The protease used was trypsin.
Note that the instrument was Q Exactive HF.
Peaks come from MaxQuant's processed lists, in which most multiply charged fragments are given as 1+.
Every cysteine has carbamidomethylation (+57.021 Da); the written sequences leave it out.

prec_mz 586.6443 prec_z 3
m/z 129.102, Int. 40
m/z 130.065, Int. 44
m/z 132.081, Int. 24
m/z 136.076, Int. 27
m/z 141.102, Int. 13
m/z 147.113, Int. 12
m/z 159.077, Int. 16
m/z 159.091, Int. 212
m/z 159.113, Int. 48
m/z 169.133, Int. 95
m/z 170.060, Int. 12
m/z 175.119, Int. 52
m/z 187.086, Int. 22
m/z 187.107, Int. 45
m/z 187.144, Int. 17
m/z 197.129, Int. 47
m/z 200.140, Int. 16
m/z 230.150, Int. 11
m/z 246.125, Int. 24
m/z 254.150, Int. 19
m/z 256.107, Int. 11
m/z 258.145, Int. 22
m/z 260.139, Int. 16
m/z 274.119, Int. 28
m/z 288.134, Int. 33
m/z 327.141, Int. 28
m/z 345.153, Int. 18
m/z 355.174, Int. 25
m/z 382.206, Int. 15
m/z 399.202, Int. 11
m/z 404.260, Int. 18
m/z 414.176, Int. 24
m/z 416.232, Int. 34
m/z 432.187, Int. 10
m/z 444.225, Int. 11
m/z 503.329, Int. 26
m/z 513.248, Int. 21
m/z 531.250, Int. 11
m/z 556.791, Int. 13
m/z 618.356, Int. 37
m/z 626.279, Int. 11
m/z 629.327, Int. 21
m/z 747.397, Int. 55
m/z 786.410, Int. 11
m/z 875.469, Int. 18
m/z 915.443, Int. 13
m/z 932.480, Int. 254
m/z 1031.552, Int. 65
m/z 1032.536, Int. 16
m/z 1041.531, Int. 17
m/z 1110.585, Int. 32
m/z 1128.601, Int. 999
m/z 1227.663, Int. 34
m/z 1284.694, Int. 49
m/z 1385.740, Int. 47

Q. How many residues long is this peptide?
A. Residues: 16.

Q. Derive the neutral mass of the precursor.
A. That works out to 1756.911 Da: (m/z − 1.00728) × 3.

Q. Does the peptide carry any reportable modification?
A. Modifications to report: none.

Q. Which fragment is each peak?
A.
  159.08 int TG
  159.09 imm W
  159.11 a2
  169.13 int VP-28
  175.12 y1
  187.11 b2
  197.13 int VP
  230.15 int TK
  246.13 int SW-28
  254.15 int GVP
  256.11 int SW-18
  258.15 int TGV
  260.14 int WT-28
  274.12 int SW
  288.13 int WT
  345.15 int WTG
  355.17 b3-18
  382.21 int PVGQ
  404.26 y3
  432.19 int SWTG
  444.23 int WTGV
  503.33 y4
  513.25 b5-18
  531.25 b5
  618.36 y5
  626.28 int PVGQED
  747.40 y6
  786.41 y14^2+
  875.47 y7
  915.44 y8-17
  932.48 y8
  1031.55 y9
  1110.59 y10-18
  1128.60 y10
  1227.66 y11
  1284.69 y12
  1385.74 y13

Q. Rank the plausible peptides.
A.
* VSWTGVPVGQEDVTKR, probability 99%

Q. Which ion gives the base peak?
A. Assignment for m/z 1128.601: y10, i.e. the last 10 residues (PVGQEDVTKR), charge 1+.